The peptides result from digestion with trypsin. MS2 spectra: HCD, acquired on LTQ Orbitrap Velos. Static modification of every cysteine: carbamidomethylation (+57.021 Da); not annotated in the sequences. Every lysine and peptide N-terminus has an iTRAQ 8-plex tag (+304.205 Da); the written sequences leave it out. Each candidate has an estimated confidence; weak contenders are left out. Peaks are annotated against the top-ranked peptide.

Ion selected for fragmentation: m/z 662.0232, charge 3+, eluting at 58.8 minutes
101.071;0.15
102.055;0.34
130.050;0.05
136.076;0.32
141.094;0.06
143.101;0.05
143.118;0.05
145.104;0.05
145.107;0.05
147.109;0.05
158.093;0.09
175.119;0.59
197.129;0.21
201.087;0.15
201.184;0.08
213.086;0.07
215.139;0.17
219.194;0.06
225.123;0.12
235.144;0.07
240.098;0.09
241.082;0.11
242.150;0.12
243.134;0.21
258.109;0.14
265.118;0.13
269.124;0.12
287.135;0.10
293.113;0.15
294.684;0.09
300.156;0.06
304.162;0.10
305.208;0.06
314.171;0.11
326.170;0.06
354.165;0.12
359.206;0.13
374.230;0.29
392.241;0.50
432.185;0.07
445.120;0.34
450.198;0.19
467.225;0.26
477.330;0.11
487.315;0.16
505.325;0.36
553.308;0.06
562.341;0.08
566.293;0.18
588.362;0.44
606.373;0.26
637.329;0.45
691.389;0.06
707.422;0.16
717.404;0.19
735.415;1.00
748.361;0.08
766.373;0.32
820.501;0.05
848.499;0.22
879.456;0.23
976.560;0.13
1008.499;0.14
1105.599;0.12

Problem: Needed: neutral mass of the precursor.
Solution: 1983.048 Da, where the mass equals 3 times (m/z − 1.00728).

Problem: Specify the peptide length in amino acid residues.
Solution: The peptide is 14 residues long.

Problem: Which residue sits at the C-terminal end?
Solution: It is arginine (R).

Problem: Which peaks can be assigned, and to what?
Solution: 101.071 = immonium Q | 102.055 = immonium E | 136.076 = immonium Y | 158.093 = y1-NH3 | 175.119 = y1 | 197.129 = int LT-H2O | 201.087 = int EA | 215.139 = int LT | 225.123 = int EL-H2O | 240.098 = int QE-H2O | 242.150 = int LQ | 243.134 = int EL | 258.109 = int QE | 265.118 = int YE-CO | 287.135 = y2-NH3 | 293.113 = int YE | 300.156 = int EAV | 304.162 = y2 | 305.208 = whole tag | 314.171 = int LEA | 392.241 = b1 | 450.198 = y3-NH3 | 467.225 = y3 | 477.330 = a2 | 487.315 = b2-H2O | 505.325 = b2 | 566.293 = y4 | 588.362 = b3-H2O | 606.373 = b3 | 637.329 = y5 | 707.422 = a4 | 717.404 = b4-H2O | 735.415 = b4 | 748.361 = y6-H2O | 766.373 = y6 | 820.501 = a5 | 848.499 = b5 | 879.456 = y7 | 976.560 = b6 | 1008.499 = y8 | 1105.599 = b7

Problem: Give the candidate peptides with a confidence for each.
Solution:
* SLTELQELEAVYER: 99%

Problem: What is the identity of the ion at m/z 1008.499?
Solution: The peak at m/z 1008.499 is assigned to y8, which represents the last 8 residues (ELEAVYER), charge 1+.

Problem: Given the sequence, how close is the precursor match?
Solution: By calculation the m/z is 662.0229, which means an error of +0.5 ppm.